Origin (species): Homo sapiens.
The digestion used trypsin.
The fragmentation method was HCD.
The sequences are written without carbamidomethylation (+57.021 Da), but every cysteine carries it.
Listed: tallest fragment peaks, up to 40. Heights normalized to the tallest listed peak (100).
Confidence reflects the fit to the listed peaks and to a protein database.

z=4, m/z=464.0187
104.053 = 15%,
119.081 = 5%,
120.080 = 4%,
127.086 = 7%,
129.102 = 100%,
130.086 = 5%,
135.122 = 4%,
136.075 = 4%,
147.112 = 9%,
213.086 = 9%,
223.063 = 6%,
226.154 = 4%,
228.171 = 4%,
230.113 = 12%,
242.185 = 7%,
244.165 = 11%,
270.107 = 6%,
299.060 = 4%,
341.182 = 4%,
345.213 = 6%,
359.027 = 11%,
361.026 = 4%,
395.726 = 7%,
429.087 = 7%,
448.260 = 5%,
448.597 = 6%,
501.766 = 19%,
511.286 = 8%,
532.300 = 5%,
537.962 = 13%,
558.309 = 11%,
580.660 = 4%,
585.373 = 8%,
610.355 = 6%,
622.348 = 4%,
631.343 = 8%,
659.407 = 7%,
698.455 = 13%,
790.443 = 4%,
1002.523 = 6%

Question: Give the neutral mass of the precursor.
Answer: The neutral mass is 1852.046 Da, from (m/z − 1.00728) × 4.

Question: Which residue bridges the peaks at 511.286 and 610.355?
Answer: With a residue mass of 99.068, valine (V) matches the gap of 99.069.

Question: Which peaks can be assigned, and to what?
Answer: 147.112 y1 +K, 244.165 y2 +P, 345.213 y3 +T, 659.407 y6 +SVK, 790.443 y7 +M, 395.726 y7^2+, 1002.523 y9 +PD, 501.766 y9^2+, 558.309 y10^2+ +L, 448.260 y12^3+ +VK, 537.962 y15^3+ +GPD, 580.660 y16^3+ +K, 242.185 b2 +LK, 511.286 b5 +GPD, 610.355 b6 +V, 129.102 y1-H2O, 130.086 y1-NH3, 226.154 y2-H2O, 270.107 GPD internal, 104.053 M immonium, 448.597 y12^3+ iso1

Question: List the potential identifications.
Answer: LKGPDVKLPDMSVKTPK
Match confidence: 99%
Could also be: none in contention

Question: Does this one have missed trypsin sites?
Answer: The missed-cleavage count is 3, with no cut after K2, K7 and K14.

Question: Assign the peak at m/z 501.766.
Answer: The ion y9^2+ accounts for m/z 501.766: the last 9 residues (PDMSVKTPK), charge 2+.

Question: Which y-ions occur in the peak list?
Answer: y1, y2, y3, y6, y7, y9, y10, y12, y15 and y16.